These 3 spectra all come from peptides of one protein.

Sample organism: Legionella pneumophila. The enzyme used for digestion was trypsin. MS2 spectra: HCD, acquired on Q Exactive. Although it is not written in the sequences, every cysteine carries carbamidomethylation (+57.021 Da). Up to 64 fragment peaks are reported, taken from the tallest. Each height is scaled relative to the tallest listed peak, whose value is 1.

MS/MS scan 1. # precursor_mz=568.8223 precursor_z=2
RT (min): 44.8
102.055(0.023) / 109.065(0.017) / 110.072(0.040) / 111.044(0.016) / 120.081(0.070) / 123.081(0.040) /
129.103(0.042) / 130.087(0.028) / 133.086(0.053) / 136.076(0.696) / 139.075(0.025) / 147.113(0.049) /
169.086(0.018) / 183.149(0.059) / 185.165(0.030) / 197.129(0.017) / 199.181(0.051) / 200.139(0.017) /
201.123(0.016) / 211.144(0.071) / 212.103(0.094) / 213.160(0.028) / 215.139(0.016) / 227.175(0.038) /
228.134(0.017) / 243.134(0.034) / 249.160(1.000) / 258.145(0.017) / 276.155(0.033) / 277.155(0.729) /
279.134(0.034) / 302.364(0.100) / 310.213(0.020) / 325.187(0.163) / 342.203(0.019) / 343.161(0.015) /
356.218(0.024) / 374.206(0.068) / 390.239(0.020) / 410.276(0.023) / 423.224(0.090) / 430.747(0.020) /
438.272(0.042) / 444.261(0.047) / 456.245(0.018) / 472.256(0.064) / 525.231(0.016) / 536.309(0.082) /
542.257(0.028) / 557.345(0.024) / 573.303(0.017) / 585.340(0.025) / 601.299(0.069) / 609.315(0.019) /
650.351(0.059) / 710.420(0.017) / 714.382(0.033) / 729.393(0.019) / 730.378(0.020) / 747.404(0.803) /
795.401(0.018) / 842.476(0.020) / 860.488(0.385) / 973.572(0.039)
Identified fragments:
147.113  y1
276.155  y2
423.224  y3
536.309  y4
650.351  y5
747.404  y6
374.206  y6^2
860.488  y7
430.747  y7^2
973.572  y8
277.155  b2
390.239  b3
129.103  y1-H2O
130.087  y1-NH3
258.145  y2-H2O
729.393  y6-H2O
730.378  y6-NH3
842.476  y7-H2O
249.160  a2
183.149  LP-CO internal
199.181  LL-CO internal
200.139  NL-CO internal
211.144  LP internal
212.103  PN internal
227.175  LL internal
228.134  NL internal
325.187  LPN internal
438.272  LLPN internal
472.256  PNLF internal
601.299  PNLFE internal
102.055  immonium E
120.081  immonium F
136.076  immonium Y
Call: YLLPNLFEK 0.99

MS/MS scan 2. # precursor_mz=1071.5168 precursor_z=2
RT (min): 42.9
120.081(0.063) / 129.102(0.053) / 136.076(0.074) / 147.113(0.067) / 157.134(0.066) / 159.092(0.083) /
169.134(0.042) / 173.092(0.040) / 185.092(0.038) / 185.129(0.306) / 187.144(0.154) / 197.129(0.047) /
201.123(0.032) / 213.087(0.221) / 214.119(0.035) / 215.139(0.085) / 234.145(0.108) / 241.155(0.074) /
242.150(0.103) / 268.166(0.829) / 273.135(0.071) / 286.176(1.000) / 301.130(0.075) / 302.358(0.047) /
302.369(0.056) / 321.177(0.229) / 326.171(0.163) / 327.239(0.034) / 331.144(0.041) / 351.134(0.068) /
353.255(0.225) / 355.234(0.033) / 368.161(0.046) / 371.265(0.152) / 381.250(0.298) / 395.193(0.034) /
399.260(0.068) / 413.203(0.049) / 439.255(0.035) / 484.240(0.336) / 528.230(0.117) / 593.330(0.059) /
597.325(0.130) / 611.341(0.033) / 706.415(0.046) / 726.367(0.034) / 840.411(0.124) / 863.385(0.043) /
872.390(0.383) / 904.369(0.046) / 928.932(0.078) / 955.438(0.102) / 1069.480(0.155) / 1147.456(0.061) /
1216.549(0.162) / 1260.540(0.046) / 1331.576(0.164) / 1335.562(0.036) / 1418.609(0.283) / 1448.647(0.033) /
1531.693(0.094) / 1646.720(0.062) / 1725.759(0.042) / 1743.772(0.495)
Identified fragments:
147.113  y1
234.145  y2
321.177  y3
484.240  y4
597.325  y5
726.367  y6
840.411  y7
955.438  y8
1069.480  y9
1216.549  y10
1331.576  y11
1418.609  y12
1531.693  y13
1646.720  y14
1743.772  y15
872.390  y15^2
928.932  y16^2
185.129  b2
286.176  b3
399.260  b4
611.341  b6
129.102  y1-H2O
1725.759  y15-H2O
863.385  y15-H2O^2
268.166  b3-H2O
381.250  b4-H2O
593.330  b6-H2O
706.415  b7-H2O
157.134  a2
371.265  a4
173.092  AT internal
185.092  PD-CO internal
187.144  TL-CO internal
197.129  TL-H2O internal
201.123  LS internal
213.087  PD internal
215.139  TL internal
326.171  LPD internal
413.203  PDLS internal
439.255  LPDL internal
528.230  PDLSD internal
120.081  immonium F
136.076  immonium Y
Call: LATLPDLSDFNDNEIYSSK 0.99

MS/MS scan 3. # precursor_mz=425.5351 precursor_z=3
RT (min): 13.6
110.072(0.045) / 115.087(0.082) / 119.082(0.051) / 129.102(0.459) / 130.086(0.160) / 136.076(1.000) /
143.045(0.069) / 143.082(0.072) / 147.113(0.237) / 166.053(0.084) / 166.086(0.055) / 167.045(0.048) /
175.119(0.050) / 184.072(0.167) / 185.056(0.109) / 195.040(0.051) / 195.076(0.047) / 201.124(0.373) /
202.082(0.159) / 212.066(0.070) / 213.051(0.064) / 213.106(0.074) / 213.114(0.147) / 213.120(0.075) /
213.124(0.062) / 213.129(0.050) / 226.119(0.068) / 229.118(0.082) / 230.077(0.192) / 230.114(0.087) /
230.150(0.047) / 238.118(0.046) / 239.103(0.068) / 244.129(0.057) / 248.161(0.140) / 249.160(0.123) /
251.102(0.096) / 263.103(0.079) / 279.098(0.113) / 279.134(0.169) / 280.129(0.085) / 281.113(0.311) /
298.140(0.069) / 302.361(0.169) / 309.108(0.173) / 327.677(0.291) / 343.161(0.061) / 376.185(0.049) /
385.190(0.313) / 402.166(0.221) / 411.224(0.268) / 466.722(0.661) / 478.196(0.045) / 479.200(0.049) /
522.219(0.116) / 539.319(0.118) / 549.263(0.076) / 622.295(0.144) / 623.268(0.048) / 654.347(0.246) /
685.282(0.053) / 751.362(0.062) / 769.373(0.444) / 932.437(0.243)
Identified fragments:
147.113  y1
248.161  y2
411.224  y3
539.319  y4
654.347  y5
327.677  y5^2
769.373  y6
385.190  y6^2
932.437  y7
466.722  y7^2
230.077  b2
343.161  b3
129.102  y1-H2O
130.086  y1-NH3
230.150  y2-H2O
751.362  y6-H2O
376.185  y6-H2O^2
212.066  b2-H2O
213.051  b2-NH3
202.082  a2
201.124  DI-CO internal
229.118  DI internal
244.129  DK internal
251.102  YD-CO internal
279.098  YD internal
522.219  YDDK internal
136.076  immonium Y
Call: NDIYDDKYTK 0.99

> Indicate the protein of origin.
Uncharacterized protein (Q9RDY7).

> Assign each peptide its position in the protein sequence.
LATLPDLSDFNDNEIYSSK (69-87), YLLPNLFEK (176-184), NDIYDDKYTK (362-371).

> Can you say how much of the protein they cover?
Coverage = 38/598 residues = 6%.